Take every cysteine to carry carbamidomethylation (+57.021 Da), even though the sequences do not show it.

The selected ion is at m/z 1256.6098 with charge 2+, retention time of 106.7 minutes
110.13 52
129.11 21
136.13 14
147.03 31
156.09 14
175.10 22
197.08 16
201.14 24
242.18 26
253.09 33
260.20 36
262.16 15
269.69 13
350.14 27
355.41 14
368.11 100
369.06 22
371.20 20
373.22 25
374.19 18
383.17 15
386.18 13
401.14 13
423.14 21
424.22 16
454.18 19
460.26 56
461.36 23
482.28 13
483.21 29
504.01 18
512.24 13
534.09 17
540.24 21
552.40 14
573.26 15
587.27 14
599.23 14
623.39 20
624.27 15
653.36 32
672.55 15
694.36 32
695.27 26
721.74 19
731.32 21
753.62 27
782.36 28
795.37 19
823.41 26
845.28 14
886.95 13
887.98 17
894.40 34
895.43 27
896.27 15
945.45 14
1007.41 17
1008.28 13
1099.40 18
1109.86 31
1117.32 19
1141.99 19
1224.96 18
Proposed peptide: MVHN[Deamidated]GIEYGDM[Oxidation]QLIAEAYSLLK, fairly high, 95%
PTMs: deamidation on N4 and oxidation on M11
Elemental formula: C111H174N26O36S2
Calculated monoisotopic mass: 2511.2025 Da
Neutral mass: 2511.205 Da
Peaks accounted for: 368.11 is b3, 460.26 is y4, 110.13 is imm(H), 260.20 is y2, 894.40 is y8, 653.36 is b6, 694.36 is y6, 147.03 is y1, 483.21 is b4, 782.36 is b7, 350.14 is b3-H2O, 242.18 is y2-H2O, 823.41 is y7, 373.22 is y3, 461.36 is y4 13C, 369.06 is b3 13C, 540.24 is b5, 129.11 is y1-H2O, 623.39 is y5, 1117.32 is b10, 1099.40 is b10-H2O, 1007.41 is y9, 136.13 is imm(Y), 945.45 is b8, 1008.28 is y9 13C, 512.24 is a5

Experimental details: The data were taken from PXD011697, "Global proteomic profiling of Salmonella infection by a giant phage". The sample was sourced from Salmonella phage SPN3US. Sample conditions: material: cells; medium: M9CA medium with glucose. The peptides result from digestion with trypsin. Acquisition was done on Orbitrap Fusion Lumos. Fragment masses are of low resolution, good to about 0.5 m/z.